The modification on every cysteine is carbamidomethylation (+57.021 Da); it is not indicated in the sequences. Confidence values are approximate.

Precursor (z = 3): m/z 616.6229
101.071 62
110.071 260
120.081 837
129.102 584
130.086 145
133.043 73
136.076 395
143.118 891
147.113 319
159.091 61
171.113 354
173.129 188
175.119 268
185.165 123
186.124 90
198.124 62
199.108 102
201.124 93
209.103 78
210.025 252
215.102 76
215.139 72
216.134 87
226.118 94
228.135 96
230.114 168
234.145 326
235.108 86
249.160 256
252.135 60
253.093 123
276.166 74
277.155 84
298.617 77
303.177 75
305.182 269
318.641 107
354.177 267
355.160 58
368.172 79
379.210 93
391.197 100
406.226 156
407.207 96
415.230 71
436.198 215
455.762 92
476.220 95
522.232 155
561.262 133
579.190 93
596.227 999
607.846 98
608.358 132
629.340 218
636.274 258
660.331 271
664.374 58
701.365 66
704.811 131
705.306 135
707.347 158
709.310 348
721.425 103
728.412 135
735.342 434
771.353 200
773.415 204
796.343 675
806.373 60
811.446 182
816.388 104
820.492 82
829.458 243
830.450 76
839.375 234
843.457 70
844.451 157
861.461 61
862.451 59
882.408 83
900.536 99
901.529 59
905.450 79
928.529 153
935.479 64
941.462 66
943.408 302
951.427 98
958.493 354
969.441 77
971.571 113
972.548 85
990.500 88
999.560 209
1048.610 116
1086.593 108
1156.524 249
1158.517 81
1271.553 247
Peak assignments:
mz,ion
175.119,y1+
276.166,y2+
436.198,y3+
596.227,y4+
298.617,y4++
709.310,y5+
355.160,y5++
796.343,y6+
943.408,y7+
1156.524,y10+
1271.553,y11+
636.274,y11++
704.811,y12++
839.375,y15++
171.113,b2+
806.373,b9+
905.450,b10+
561.262,b12-H2O++
143.118,a2+
391.197,internal-GVFS
522.232,internal-PTAHD
110.071,imm H
120.081,imm F
133.043,imm C(cam)
ID: AVPTAHDGGVFSICCTR
How sure: 99%
Modifications: only the fixed ones | Monoisotopic mass: 1846.8454 Da | Intensity explained: 40% | From protein: Echinoderm microtubule-associated protein-like 2 (DPMN_101980, A0A9D4LKE9) | Observed mass: 1846.847 Da | Order taken from the database: A1-V2, P3-A5

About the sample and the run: Taxonomy: Dreissena rostriformis bugensis. Quagga mussels (Dreissena bugensis) were exposed for nine days to microplastic particles of polyamide, polyethylene terephthalate, polystyrene or polylactic acid, or to ground mussel shell as a natural particle control. Behaviour, antioxidant enzyme activity and the digestive gland proteome were compared between exposure groups. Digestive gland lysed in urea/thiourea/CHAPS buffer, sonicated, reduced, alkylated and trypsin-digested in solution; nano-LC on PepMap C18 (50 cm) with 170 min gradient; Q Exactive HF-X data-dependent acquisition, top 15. Experimental condition: material: digestive gland. Digestion enzyme: trypsin. The mass spectrometer used for acquisition was Q Exactive HF-X.